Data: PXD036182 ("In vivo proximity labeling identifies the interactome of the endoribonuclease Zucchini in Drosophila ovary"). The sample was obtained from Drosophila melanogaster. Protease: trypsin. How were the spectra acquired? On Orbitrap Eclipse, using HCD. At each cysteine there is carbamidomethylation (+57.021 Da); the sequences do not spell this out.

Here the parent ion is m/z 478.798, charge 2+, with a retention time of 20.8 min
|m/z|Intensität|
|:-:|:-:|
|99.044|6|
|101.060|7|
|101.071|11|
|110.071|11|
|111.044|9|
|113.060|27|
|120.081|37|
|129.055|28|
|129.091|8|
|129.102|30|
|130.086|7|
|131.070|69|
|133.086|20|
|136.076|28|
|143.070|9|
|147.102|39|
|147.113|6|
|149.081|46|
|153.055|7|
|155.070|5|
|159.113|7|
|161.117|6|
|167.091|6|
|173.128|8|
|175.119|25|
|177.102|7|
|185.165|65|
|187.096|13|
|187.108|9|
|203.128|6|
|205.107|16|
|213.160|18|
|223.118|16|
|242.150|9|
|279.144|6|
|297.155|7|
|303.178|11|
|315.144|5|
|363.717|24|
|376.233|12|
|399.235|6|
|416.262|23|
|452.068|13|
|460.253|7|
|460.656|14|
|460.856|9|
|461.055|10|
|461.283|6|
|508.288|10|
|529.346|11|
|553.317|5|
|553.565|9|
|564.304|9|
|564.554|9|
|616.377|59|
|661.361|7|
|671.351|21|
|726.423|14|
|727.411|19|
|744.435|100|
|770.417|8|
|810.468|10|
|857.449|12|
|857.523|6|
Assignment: VIQSILQR
ID confidence: firm
Close rivals: none
Explained intensity: 36%
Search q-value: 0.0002
Residues whose order the peaks leave open: none
Fragment assignments: 175.119 = y1; 303.178 = y2; 416.262 = y3; 529.346 = y4; 616.377 = y5; 744.435 = y6; 857.523 = y7; 213.160 = b2; 399.235 = y3-NH3; 726.423 = y6-H2O; 727.411 = y6-NH3; 363.717 = y6-H2O²⁺; 185.165 = a2; 101.071 = imm. Q